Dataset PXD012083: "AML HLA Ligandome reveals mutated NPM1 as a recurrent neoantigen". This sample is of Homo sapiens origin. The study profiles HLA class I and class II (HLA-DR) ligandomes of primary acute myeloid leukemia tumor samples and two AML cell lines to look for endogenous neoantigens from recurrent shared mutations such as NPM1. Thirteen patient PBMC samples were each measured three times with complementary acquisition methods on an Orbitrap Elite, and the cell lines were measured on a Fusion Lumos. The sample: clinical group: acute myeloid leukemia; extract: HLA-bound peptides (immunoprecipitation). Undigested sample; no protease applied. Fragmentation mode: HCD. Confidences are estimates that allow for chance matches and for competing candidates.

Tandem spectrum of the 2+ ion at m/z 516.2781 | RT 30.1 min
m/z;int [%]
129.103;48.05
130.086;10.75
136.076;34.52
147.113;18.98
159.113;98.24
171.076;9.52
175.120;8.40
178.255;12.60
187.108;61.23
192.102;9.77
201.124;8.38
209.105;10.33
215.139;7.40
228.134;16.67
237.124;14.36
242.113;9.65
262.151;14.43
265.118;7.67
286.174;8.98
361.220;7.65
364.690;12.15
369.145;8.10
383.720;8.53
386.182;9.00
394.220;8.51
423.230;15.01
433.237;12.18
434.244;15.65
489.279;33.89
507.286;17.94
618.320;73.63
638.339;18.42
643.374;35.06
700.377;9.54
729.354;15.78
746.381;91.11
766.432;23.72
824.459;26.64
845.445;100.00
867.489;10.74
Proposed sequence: SVVQEQVSR
Est. probability: 0.99
Not ruled out: none in contention
Monoisotopic mass: 1030.5407 Da
Assignments: 175.120 y1, 262.151 y2, 361.220 y3, 489.279 y4, 618.320 y5, 746.381 y6, 845.445 y7, 423.230 y7^2+, 187.108 b2, 286.174 b3, 729.354 y6-NH3, 364.690 y6-H2O^2+, 159.113 a2, 228.134 int VQ